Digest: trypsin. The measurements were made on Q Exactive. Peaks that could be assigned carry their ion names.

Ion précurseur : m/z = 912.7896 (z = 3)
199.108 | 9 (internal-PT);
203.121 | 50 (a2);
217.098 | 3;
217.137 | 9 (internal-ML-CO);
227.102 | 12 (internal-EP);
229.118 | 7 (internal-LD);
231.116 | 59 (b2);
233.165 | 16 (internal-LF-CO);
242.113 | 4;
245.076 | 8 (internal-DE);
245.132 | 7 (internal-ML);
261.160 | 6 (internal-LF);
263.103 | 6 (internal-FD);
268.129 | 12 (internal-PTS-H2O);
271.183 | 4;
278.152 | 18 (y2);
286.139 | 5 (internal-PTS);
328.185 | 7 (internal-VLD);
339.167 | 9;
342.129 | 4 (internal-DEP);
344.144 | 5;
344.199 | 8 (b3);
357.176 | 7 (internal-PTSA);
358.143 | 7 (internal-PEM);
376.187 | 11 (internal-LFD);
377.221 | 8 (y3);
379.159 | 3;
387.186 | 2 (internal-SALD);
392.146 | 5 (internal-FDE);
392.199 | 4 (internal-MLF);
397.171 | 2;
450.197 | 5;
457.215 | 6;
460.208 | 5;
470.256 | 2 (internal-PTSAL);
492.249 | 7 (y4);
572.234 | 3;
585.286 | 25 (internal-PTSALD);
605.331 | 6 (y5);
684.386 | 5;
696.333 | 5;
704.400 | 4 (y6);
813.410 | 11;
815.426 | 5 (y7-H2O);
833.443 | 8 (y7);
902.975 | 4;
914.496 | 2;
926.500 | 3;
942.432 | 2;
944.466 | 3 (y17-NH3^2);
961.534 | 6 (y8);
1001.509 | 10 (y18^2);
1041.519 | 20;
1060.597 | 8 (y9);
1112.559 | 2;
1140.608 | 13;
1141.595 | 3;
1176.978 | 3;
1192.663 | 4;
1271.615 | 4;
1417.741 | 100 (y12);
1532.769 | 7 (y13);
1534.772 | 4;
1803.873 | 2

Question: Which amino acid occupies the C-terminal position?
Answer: Lysine (K).

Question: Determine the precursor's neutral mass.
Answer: With 1.00728 as the proton mass, (m/z − 1.00728) × 3 = 2735.347 Da.

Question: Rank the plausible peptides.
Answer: VMLFDEPTSALDPEMVKEVLDVMK 0.99